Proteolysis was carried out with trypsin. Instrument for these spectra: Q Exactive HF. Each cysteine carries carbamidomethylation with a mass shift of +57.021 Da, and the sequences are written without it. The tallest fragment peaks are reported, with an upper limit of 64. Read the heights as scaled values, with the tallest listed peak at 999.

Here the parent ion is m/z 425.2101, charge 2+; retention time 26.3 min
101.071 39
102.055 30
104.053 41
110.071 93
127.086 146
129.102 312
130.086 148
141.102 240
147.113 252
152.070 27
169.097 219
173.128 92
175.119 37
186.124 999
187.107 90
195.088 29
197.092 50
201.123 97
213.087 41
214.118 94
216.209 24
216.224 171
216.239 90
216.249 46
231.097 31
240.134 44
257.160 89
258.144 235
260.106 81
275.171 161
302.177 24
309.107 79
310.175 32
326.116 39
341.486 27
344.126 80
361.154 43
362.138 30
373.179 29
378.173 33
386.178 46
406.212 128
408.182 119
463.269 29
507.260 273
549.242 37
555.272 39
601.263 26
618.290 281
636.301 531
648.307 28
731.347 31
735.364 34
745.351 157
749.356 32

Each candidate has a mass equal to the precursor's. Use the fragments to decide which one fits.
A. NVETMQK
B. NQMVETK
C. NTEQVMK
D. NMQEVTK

Which one? A, NVETMQK. Ion types: b and y; matched: 7 for A, 2 for B, 2 for C and 2 for D.

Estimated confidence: 99%
Ion assignments: {"imm. Q": 101.071, "imm. E": 102.055, "imm. M": 104.053, "y1-H2O+": 129.102, "y1-NH3+": 130.086, "y1+": 147.113, "a2+": 186.124, "b2-NH3+": 197.092, "internal ET-H2O": 213.087, "b2+": 214.118, "internal ET": 231.097, "y2-H2O+": 257.160, "y2-NH3+": 258.144, "internal MQ": 260.106, "y2+": 275.171, "internal ETM-H2O": 344.126, "internal TMQ": 361.154, "internal ETM": 362.138, "y3+": 406.212, "y4+": 507.260, "y5-H2O+": 618.290, "y5+": 636.301, "y6+": 735.364}